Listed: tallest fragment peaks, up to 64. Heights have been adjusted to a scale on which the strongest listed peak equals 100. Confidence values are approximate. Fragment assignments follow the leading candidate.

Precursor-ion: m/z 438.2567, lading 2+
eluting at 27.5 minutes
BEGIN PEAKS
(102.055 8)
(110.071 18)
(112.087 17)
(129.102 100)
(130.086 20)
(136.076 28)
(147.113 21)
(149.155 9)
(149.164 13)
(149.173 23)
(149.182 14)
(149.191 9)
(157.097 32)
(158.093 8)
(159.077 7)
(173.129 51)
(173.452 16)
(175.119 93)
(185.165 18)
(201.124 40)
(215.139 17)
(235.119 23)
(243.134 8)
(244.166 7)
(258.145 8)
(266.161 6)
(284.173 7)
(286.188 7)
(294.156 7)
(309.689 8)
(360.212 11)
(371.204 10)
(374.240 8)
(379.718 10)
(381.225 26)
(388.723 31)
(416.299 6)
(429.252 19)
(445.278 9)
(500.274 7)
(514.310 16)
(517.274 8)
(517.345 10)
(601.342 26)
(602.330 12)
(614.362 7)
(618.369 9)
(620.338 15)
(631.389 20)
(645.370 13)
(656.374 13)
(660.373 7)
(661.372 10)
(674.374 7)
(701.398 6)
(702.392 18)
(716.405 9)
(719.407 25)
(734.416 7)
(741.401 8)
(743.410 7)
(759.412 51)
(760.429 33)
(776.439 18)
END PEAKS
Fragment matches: y1 (175.119) | y5 (618.369) | y5^2+ (309.689) | y6^2+ (360.212) | y7 (776.439) | y7^2+ (388.723) | b2 (157.097) | b3 (258.145) | b7 (701.398) | y1-NH3 (158.093) | y4-NH3 (514.310) | y5-NH3 (601.342) | y6-NH3 (702.392) | y7-NH3 (759.412) | y7-H2O^2+ (379.718) | a2 (129.102) | prec-H2O^2+ (429.252) | GT internal (159.077) | SL-CO internal (173.129) | SL internal (201.124) | immonium R-NH3 (112.087)
Candidate: VGTSSLRR
Certainty: good
Modified residues: none; Calculated mass: 874.4985 Da; Bonds covered: 4 of 7; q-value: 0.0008; Protein match: Porphobilinogen deaminase (hemC, Q8RFP5); Residues: 125-132; Precursor neutral mass: 874.499 Da

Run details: Derived from Fusobacterium nucleatum subsp. nucleatum ATCC 23726. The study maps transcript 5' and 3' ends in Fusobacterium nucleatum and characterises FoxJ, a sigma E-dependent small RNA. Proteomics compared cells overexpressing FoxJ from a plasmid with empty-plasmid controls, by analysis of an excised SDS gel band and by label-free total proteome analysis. Conditions of this sample: strain: ATCC 23726; material: cells; genome: NZ_CP028109.1. Cleavage enzyme: trypsin. Instrument and fragmentation method: Orbitrap Fusion, HCD.